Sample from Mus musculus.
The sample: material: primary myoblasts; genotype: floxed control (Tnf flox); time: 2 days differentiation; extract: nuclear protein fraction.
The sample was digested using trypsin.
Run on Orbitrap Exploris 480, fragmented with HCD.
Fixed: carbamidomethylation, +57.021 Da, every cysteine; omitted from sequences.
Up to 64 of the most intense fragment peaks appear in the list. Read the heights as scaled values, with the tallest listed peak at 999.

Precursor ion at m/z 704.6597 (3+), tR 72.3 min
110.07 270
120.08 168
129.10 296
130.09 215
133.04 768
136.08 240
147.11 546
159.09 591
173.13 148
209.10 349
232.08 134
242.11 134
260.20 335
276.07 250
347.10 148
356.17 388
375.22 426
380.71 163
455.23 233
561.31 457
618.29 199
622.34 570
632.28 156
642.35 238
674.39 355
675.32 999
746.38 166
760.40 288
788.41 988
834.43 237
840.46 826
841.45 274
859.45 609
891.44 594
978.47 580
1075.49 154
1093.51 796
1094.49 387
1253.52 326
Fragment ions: y1 = 147.11, y2 = 260.20, y3 = 375.22, y4 = 561.31, y5 = 674.39, y6 = 834.43, y7 = 891.44, y8 = 978.47, y9 = 1093.51, y10 = 1253.52, b2 = 209.10, b3 = 356.17, b4 = 455.23, b5 = 618.29, b6 = 675.32, b7 = 788.41, b8 = 859.45, y1-18 = 129.10, y1-17 = 130.09, y9-18 = 1075.49, AC internal = 232.08, CD internal = 276.07, ACD internal = 347.10, imm(H) = 110.07, imm(F) = 120.08, imm(C(cam)) = 133.04, imm(Y) = 136.08, imm(W) = 159.09
Matches: {"AHFVYGIACDSGCIWDLK": "99%"}
Modified residues: only the fixed ones; Elemental formula: C95H138N24O27S2; Matched intensity: 78%